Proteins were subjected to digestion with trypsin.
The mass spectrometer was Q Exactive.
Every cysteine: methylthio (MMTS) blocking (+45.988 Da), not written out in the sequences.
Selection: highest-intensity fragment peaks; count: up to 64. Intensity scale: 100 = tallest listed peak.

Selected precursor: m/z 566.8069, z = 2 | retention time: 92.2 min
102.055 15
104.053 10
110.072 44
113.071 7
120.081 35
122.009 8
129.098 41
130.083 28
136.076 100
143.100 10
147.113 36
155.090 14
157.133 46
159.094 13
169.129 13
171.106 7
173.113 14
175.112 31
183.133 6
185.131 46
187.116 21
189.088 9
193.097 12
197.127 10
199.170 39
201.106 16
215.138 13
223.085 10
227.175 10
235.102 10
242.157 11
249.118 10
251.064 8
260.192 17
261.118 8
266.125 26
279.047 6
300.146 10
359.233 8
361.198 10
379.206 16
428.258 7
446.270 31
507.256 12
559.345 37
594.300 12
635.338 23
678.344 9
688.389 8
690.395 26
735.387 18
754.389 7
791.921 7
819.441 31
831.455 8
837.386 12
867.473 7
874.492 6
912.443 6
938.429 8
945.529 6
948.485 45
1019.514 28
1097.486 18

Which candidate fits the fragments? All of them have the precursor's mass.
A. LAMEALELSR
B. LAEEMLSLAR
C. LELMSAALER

The answer is B.

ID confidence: very strong
Fragment ions:
359.233 y(3)
446.270 y(4)
690.395 y(6)
819.441 y(7)
948.485 y(8)
1019.514 y(9)
185.131 b(2)
428.258 y(4)-H2O
157.133 a(2)
102.055 imm. E
104.053 imm. M
Likely interfering peptide: HQIQSYTCEIDALK/3 at m/z 565.60, with y(1) 147.113, b(2) 266.125, b(3) 379.206, y(5) 559.345, b(5) 594.300, y(6) 688.389, y(7) 837.386, y(8) 938.429